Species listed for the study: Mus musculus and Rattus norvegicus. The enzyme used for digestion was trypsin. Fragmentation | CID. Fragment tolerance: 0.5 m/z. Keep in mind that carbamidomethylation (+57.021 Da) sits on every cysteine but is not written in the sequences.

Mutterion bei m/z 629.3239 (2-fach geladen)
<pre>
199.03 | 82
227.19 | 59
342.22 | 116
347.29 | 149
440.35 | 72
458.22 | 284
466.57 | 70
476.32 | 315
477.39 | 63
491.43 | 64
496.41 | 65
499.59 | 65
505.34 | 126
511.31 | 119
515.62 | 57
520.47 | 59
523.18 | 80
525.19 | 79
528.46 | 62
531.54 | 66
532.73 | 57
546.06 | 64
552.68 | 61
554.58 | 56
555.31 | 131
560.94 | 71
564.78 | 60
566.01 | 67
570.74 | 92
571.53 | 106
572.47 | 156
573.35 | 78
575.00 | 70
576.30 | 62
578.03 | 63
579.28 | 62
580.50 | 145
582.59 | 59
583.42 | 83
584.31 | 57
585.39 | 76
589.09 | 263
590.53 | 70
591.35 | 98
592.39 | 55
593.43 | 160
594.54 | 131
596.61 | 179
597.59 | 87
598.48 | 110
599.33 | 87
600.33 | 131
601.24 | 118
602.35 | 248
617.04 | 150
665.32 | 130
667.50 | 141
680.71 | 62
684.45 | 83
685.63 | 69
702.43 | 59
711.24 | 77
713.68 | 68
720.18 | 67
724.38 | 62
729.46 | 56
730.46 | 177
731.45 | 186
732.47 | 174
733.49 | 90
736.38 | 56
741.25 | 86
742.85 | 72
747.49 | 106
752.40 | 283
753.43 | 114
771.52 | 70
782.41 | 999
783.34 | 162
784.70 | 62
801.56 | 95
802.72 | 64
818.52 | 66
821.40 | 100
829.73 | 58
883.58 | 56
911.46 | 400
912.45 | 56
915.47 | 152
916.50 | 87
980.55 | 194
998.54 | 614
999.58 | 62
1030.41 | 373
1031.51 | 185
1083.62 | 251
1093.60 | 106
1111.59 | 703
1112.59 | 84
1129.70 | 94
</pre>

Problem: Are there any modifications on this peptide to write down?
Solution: Yes, as follows: cyclisation to pyroglutamate on the N-terminus.

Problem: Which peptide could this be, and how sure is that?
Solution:
#1 [Gln->pyro-Glu]-QTLNARDESIK	99%

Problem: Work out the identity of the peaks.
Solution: b(7) 782.41 | b(10) 1111.59 | b(9) 998.54 | b(8) 911.46 | y(4) 476.32 | a(10) 1083.62 | b(9)-H2O 980.55 | y(6)-NH3 730.46 | b(7) 13C 783.34 | y(8)-NH3 915.47 | y(3) 347.29 | b(6) 667.50 | b(5) 511.31 | b(10)-H2O 1093.60 | y(6) 747.49 | y(5) 591.35 | y(8)-NH3 13C 916.50 | b(10) 13C 1112.59 | b(4) 440.35 | y(7) 818.52 | y(4) 13C 477.39 | b(9) 13C 999.58 | b(8) 13C 912.45 | y(6)-H2O 729.46

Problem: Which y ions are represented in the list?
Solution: y3, y4, y5, y6 and y7.

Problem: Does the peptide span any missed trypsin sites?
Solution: 1 (after R6).

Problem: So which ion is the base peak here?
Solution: The peak at m/z 782.41 is b(7): the first 7 residues (QTLNARD), charge 1+.